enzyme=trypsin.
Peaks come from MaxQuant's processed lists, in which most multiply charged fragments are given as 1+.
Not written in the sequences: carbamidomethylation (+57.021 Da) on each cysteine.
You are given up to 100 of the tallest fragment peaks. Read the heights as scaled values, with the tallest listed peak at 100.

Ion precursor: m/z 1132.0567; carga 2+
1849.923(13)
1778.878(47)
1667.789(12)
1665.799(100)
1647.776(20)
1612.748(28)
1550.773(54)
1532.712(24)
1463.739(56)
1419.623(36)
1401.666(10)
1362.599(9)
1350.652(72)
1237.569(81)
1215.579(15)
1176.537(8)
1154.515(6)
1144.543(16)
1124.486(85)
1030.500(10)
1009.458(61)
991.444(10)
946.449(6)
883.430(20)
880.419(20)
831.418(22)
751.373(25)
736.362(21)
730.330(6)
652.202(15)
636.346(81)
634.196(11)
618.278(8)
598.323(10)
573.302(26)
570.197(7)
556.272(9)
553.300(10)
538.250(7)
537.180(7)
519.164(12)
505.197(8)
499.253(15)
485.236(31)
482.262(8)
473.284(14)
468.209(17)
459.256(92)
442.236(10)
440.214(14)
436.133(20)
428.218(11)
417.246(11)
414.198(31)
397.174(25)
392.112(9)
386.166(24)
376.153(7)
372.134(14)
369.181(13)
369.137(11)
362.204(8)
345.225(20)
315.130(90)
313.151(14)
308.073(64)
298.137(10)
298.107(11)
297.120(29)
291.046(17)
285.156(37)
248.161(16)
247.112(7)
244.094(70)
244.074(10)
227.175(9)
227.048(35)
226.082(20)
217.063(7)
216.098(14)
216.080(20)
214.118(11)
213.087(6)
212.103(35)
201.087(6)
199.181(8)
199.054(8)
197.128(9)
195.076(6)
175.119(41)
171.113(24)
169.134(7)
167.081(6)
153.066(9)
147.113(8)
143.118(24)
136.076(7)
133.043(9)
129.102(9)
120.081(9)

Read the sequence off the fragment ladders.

Given a precursor m/z of 1132.0567 and a charge of 2+, the neutral mass equals 2262.099 Da.

Starting from water plus a proton (19.018), the y series reads from the C-terminus:
y1 175.119: +156.101 = R
y3 345.225: +170.106 = a gap, perhaps A + V, or G + L/I
y4 473.284: +128.059 = Q
y5 636.346: +163.062 = Y
y6 751.373: +115.027 = D
y7 880.419: +129.046 = E
y8 1009.458: +129.039 = E
y9 1124.486: +115.028 = D
y10 1237.569: +113.083 = L/I
y11 1350.652: +113.083 = L/I
y12 1463.739: +113.087 = L/I
y13 1550.773: +87.034 = S
y14 1665.799: +115.026 = a gap consistent with D
y15 1778.878: +113.079 = L/I
y16 1849.923: +71.045 = A
Beyond the last y ion, up to the whole peptide (MH+): 413.18 = a gap (residues unknown)

From a start of one proton (1.007), the b ions read from the N-terminal end:
b2 171.113: +170.106 = a gap, perhaps A + V, or G + L/I
b3 285.156: +114.043 = N
b4 414.198: +129.042 = E
b5 485.236: +71.038 = A
b6 598.323: +113.087 = L/I

What the steps support is <170.106>NEAL<115.026>SLLLDEEDYQ<170.106>R; they leave the rest open. Each L may be isoleucine.

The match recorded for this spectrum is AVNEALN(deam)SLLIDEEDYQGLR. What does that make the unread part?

170.106 = AV (calculated 170.106)
115.026 = N(deam) (calculated 115.027)
170.106 = GL (calculated 170.106)
The peptide's calculated mass is 2262.102 Da.

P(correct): 0.99
Annotated peaks: 1665.799 [y14]; 315.130 [internal-NEA]; 1124.486 [y9]; 636.346 [y5]; 1237.569 [y10]; 1350.652 [y11]; 244.094 [internal-NE]; 1009.458 [y8]; 1463.739 [y12]; 1550.773 [y13]; 1778.878 [y15]; 175.119 [y1]; 285.156 [b3]; 414.198 [b4]; 485.236 [b5]; 297.120 [internal-NEA-H2O]; 751.373 [y6]; 397.174 [b4-NH3]; 143.118 [a2]; 171.113 [b2]; 226.082 [internal-NE-H2O]; 880.419 [y7]; 1647.776 [y14-H2O]; 345.225 [y3]; 468.209 [b5-NH3]; 473.284 [y4]; 216.098 [internal-NE-CO]; 1849.923 [y16]; 428.218 [internal-NEAL]; 214.118 [internal-VN]; 598.323 [b6]; 991.444 [y8-H2O]; 227.175 [internal-LL]; 199.181 [internal-LL-CO]; 136.076 [imm Y]; 537.180 [internal-EEDY]; 201.087 [internal-EA]